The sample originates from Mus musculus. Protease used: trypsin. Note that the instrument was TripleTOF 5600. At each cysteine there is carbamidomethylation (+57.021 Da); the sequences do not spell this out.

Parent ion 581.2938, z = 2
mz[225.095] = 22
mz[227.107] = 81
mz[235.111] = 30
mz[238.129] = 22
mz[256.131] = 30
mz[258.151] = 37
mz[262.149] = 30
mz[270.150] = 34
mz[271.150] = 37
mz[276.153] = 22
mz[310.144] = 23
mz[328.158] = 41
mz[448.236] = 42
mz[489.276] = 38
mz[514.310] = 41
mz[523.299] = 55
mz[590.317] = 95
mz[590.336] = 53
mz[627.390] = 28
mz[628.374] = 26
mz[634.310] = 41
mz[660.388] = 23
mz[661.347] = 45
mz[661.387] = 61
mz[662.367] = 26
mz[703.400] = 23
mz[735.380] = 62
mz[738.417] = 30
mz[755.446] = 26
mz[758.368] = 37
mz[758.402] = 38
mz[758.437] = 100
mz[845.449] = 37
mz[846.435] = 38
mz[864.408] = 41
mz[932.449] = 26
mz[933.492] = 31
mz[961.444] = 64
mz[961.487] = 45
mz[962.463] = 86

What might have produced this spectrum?
1) LSPETWTAEK | 99%

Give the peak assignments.
276.153 y2 +EK, 448.236 y4 +TA, 634.310 y5 +W, 735.380 y6 +T, 864.408 y7 +E, 961.444 y8 +P